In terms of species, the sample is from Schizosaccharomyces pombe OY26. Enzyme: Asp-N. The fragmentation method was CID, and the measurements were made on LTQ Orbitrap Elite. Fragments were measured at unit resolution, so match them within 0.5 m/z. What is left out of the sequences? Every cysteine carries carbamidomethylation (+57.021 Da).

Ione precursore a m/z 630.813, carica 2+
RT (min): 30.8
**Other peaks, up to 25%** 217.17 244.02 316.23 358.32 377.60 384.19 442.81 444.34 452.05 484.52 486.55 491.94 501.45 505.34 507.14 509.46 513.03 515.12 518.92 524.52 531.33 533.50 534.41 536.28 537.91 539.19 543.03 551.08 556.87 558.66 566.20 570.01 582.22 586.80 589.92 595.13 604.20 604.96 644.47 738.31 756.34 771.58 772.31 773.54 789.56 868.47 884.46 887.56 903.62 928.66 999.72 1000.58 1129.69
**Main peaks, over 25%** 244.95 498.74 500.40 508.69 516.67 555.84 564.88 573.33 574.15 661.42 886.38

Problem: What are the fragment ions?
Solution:
y5: 505.34
y6: 661.42
y7: 789.56
y8: 903.62
y9^2: 508.69
y10^2: 573.33
b3: 358.32
b6: 756.34
b8: 928.66
b9: 999.72
b9^2: 500.40
b10^2: 564.88
y3-17: 316.23
y6-17: 644.47
b5-18: 582.22
a2: 217.17
a4: 444.34
b9 M+1: 1000.58

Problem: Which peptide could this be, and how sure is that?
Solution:
- DEINKRTAAEN (confidence 99%)

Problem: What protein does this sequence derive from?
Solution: Keratin, type II cytoskeletal 6A (KRT6A, P02538, Homo sapiens), residues 255 to 265; number of other genes with the same peptide: 2.

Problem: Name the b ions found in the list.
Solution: b3, b6, b8, b9 and b10.

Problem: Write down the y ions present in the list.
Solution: y5, y6, y7, y8, y9 and y10.

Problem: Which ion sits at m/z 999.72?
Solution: m/z 999.72 is b9: the first 9 residues (DEINKRTAA), charge 1+.